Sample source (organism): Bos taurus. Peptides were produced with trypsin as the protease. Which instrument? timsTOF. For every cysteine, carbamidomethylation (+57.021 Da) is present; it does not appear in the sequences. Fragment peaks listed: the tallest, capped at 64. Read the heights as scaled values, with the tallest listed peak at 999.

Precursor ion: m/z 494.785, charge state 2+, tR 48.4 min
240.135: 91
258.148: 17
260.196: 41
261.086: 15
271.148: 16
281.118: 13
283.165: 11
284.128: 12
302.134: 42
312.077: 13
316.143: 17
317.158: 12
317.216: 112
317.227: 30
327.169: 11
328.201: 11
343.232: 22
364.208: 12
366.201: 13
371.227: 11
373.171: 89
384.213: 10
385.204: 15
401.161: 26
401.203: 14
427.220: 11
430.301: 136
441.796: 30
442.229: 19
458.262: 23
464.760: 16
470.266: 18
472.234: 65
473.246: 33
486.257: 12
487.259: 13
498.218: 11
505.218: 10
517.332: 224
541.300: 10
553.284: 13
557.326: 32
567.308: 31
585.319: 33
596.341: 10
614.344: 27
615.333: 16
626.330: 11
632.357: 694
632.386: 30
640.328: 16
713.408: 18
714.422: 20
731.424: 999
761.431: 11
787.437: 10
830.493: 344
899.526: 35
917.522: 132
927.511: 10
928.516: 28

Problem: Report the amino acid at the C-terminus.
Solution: K = lysine.

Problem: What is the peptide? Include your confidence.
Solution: ASVVDSLGLK
How sure: 99%

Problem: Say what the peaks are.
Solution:
240.14	b3-18
258.15	b3
260.20	y2
302.13	internal-VDS
317.22	y3
371.23	internal-SLGL
373.17	internal-DSLG
401.20	internal-SVVD
430.30	y4
472.23	b5
517.33	y5
614.34	y6-18
615.33	y6-17
632.36	y6
713.41	y7-18
731.42	y7
830.49	y8
899.53	y9-18
917.52	y9

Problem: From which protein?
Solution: Zona pellucida sperm-binding protein 2 (ZP2, Q9BH10), residues 71 to 80.

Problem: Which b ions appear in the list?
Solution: b3 and b5.

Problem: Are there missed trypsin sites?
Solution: Zero missed sites.

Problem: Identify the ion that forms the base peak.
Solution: m/z 731.424 is identified as y7, representing the last 7 residues (VDSLGLK), charge 1+.